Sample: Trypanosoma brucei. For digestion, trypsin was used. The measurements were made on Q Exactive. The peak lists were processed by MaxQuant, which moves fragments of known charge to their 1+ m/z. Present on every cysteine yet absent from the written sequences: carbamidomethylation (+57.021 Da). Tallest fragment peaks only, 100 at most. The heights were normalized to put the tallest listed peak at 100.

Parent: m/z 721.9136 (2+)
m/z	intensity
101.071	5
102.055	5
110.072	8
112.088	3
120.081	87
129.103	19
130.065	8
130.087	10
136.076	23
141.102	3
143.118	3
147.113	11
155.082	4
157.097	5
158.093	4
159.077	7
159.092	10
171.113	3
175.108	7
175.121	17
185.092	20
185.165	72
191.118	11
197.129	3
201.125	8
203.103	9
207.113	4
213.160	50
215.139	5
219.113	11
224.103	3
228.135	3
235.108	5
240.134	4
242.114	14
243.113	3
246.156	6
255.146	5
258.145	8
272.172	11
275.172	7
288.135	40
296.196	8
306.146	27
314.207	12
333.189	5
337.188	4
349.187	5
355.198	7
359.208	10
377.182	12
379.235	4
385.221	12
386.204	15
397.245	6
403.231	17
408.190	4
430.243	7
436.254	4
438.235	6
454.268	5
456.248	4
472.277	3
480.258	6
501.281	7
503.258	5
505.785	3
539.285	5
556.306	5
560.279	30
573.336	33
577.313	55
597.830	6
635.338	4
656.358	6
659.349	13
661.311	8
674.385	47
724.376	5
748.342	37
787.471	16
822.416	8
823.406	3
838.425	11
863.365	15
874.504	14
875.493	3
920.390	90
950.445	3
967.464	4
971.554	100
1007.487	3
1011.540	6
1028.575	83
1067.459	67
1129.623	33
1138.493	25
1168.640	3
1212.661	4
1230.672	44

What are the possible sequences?
  LVTTGPSLTGIQQK - 99%

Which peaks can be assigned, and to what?
Q immonium	101.071
y(1)-H2O	129.103
y(1)-NH3	130.087
internal GI-CO	143.118
y(1)	147.113
internal GP	155.082
internal PS-CO	157.097
internal TG	159.077
internal GI	171.113
internal TT-CO	175.108
internal PS	185.092
a(2)	185.165
internal LT-H2O	197.129
internal VT	201.125
internal TT	203.103
b(2)	213.160
internal LT	215.139
internal GPS-H2O	224.103
internal GPS	242.114
y(2)-NH3	258.145
y(2)	275.172
b(3)-H2O	296.196
b(3)	314.207
internal GPSL	355.198
y(3)-H2O	385.221
y(3)-NH3	386.204
b(4)-H2O	397.245
y(3)	403.231
b(5)-H2O	454.268
internal PSLTG	456.248
b(5)	472.277
y(10)-H2O^2	505.785
y(5)-NH3	556.306
y(5)	573.336
b(7)	656.358
y(6)	674.385
y(7)	787.471
y(8)	874.504
y(9)	971.554
y(10)-NH3	1011.540
y(10)	1028.575
y(11)	1129.623
y(12)-H2O	1212.661
y(12)	1230.672

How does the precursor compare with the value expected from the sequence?
The m/z calculates to 721.9143, so the error is -1.0 ppm.